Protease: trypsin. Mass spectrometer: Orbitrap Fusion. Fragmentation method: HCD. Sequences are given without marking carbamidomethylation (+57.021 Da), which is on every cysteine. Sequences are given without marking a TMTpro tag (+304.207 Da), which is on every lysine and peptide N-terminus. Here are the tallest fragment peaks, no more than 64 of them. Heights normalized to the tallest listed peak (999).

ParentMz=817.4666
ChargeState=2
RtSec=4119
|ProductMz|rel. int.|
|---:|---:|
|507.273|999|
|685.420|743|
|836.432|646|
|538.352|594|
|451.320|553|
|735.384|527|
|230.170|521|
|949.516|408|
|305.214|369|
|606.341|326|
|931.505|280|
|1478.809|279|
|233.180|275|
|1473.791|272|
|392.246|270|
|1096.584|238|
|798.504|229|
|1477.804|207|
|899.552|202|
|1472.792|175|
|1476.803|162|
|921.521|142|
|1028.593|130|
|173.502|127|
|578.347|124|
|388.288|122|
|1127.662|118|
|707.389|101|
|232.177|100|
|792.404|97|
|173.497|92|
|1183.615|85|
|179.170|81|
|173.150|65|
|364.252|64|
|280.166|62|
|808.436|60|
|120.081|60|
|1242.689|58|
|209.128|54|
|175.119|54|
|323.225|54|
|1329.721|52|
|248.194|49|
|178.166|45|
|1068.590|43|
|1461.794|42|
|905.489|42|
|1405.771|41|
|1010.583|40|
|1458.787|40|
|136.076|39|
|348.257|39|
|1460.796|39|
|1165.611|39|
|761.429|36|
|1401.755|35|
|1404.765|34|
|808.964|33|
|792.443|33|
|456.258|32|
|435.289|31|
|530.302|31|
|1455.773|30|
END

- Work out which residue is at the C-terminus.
  K (lysine).

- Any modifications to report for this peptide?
  No, there is none to report.

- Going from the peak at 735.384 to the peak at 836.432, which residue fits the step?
  The gap is 101.048, which matches threonine (T), residue mass 101.048.

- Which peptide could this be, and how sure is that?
  SDVETIFSK
Est. probability: 0.99
Runners-up: nothing close

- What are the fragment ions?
  b2 507.27, y3 685.42, b5 836.43, y2 538.35, y1 451.32, b4 735.38, b6 949.52, tag ion 305.21, b3 606.34, b6-H2O 931.51, b1 392.25, b7 1096.58, y4 798.50, y5 899.55, a6 921.52, y6 1028.59, a3 578.35, y7 1127.66, a4 707.39, b8 1183.62, a1 364.25, a5 808.44, immonium F 120.08, y8 1242.69, a7 1068.59, y6-H2O 1010.58, b8-H2O 1165.61

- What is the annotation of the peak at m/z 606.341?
  The peak at m/z 606.341 comes from b3, that is, the first 3 residues (SDV), charge 1+.